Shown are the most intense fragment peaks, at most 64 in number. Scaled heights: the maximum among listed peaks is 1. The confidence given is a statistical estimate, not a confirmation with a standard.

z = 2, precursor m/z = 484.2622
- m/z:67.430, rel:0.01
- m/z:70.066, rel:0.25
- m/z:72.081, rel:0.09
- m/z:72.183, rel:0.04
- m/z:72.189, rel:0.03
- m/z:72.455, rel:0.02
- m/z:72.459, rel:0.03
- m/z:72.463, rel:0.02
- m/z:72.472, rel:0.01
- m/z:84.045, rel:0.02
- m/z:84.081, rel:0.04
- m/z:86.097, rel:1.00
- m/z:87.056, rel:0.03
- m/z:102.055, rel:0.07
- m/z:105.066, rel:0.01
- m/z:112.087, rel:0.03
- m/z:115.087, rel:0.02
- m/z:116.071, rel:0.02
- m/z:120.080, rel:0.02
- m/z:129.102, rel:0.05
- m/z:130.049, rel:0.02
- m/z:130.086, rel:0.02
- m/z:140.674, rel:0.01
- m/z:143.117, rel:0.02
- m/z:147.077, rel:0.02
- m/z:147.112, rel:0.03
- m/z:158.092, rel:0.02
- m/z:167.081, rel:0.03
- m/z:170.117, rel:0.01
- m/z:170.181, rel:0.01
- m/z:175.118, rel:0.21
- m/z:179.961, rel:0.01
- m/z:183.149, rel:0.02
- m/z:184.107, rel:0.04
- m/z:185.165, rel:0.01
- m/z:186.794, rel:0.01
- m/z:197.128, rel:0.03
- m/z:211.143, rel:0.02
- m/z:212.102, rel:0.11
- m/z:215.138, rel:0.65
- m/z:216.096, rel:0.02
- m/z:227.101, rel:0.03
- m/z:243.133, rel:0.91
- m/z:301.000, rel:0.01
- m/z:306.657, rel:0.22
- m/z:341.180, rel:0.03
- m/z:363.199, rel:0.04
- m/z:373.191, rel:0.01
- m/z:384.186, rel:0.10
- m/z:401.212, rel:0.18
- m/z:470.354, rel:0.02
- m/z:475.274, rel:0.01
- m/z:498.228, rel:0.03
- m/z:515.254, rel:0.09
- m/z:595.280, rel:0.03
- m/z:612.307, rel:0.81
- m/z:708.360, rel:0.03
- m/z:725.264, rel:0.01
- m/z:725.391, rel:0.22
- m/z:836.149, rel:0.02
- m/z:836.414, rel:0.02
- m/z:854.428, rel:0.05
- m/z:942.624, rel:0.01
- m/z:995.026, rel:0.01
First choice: LELPNPER - confident
Theoretical neutral mass: 966.5134 Da
Intensity explained: 87%
Protein: Putative Heavy metal efflux system, membrane fusion protein (NITMOv2_2615, A0A0K2GDK0)
Protein positions: 345-352
Taxon: Nitrospira moscoviensis
Neutral mass: 966.510 Da
Peak annotations:
- y1, 175.118
- y3, 401.212
- y4, 515.254
- y5, 612.307
- y5++, 306.657
- y6, 725.391
- y6++, 363.199
- y7, 854.428
- b2, 243.133
- y1-NH3, 158.092
- y3-NH3, 384.186
- y4-NH3, 498.228
- y5-NH3, 595.280
- y6-NH3, 708.360
- y7-H2O, 836.414
- a2, 215.138
- internal LP-CO, 183.149
- internal PN-CO, 184.107
- internal LP, 211.143
- internal PN, 212.102
- internal PE, 227.101
- imm. P, 70.066
- imm. E-H2O, 84.045
- imm. L/I, 86.097
- imm. N, 87.056
- imm. E, 102.055
- imm. R-NH3, 112.087

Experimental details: Species sampled: Nitrospira moscoviensis. Sample conditions: run type: fraction series; strain: M-1; genome: NZ_CP011801.1; material: cells; medium: NOB mineral salts medium with nitrite; setting: membrane bioreactor, steady state; extract: soluble protein fraction, high pH reversed-phase fractionated; fraction: high pH fraction 2. Protease used: trypsin. Acquired on Q Exactive.